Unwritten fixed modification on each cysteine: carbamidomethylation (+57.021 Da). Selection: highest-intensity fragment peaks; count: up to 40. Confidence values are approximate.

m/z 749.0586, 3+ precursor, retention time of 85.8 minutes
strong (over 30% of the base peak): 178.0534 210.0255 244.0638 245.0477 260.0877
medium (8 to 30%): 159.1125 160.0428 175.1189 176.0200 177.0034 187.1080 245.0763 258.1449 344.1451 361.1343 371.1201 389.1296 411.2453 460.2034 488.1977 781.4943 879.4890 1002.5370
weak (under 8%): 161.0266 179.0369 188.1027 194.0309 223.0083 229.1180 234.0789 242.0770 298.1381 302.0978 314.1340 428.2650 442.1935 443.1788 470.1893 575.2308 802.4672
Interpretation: SGDEVSPAVEPLRGTLPEHVR (confidence 0.90)
Mods: none
Calculated mass: 2244.1499 Da
Precursor error: +1.8 ppm
Bond coverage: 6 of 20
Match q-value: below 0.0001
Organism: Leishmania tarentolae
Neutral mass: 2244.154 Da
Stretches of unproven order: S1-D3, P7-E18, H19-V20
What each peak is:
175.1189,y1
242.0770,b3-H2O
260.0877,b3
302.0978,int(GDE)
344.1451,int(DEV)
361.1343,a4
371.1201,b4-H2O
389.1296,b4
411.2453,y3
460.2034,a5
470.1893,b5-H2O
488.1977,b5
575.2308,b6
879.4890,y16^2

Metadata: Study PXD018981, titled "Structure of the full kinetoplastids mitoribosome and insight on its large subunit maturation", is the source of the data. Species in the dataset: Leishmania tarentolae and Trypanosoma cruzi cruzi. Digest: trypsin. Tandem mass spectra were obtained on Q Exactive by means of HCD fragmentation.